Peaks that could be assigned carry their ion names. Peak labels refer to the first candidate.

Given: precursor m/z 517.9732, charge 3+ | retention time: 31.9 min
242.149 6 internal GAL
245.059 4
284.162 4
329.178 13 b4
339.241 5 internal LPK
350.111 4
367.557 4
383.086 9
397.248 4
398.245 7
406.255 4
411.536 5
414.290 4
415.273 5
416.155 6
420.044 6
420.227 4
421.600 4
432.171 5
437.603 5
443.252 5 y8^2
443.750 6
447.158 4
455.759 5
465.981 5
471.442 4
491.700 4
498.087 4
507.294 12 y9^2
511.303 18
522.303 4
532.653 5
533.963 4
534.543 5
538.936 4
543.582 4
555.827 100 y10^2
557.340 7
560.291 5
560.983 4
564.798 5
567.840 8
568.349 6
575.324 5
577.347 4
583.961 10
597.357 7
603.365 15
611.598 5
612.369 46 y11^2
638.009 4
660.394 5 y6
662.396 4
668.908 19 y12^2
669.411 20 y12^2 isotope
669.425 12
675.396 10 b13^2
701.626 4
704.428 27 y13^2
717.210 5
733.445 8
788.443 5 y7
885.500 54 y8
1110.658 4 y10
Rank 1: SGALLPKPQMRGLLA - 99%
Modifications: none
Share of listed intensity explained: 54%
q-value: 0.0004
From protein: Cytochrome c oxidase subunit 6C (Cox6c, Q9CPQ1)
Taxon: Mus musculus
Neutral mass: 1550.898 Da
Order not shown by the fragments: S1-G2, M10-L13, L14-A15

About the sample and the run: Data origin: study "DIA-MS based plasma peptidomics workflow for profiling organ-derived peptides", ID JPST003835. The origin of the sample is Mus musculus. Sample conditions: material: kidney; extract: endogenous peptide extract. Prep note: protease digestion skipped. The measurements were made on timsTOF HT.